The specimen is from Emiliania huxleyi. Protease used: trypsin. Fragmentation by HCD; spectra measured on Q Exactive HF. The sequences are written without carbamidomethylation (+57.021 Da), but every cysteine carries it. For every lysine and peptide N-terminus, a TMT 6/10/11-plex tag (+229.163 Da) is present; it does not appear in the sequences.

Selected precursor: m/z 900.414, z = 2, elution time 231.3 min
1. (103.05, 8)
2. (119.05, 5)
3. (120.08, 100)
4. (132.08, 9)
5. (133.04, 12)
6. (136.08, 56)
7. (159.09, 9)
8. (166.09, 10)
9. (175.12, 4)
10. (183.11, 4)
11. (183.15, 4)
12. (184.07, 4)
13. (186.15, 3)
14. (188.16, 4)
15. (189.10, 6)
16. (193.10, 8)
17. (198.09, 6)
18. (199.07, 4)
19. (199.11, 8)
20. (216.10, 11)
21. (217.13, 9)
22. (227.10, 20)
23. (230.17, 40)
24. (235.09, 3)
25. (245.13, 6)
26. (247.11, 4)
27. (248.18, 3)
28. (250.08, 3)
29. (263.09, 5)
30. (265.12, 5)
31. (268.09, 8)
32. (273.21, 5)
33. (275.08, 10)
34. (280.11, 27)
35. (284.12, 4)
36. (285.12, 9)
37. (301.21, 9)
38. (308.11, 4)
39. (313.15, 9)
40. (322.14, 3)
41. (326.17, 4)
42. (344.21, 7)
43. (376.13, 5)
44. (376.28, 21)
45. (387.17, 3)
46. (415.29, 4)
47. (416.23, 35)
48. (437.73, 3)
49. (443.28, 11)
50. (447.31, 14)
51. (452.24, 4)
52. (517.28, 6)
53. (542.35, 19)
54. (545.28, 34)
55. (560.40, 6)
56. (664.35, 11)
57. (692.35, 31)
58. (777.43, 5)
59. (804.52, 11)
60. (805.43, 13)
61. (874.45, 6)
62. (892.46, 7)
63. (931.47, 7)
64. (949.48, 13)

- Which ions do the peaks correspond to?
  F immonium 120.08, C(cam) immonium 133.04, Y immonium 136.08, y1 166.09, internal TN-H2O 198.09, internal TN 216.10, cleaved tag 230.17, internal YT-H2O 247.11, internal YT 265.12, a1 273.21, internal NC 275.08, internal CF-CO 280.11, b1 301.21, internal CF 308.11, y2 313.15, internal GYT 322.14, internal TNC 376.13, b2 416.23, a3 517.28, b3 545.28, a4 664.35, b4 692.35, a5 777.43, b5 805.43, b6-H2O 874.45, b6 892.46, b7-H2O 931.47, b7 949.48

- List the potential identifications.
  1. ADEFLSGYTNCFF: 99%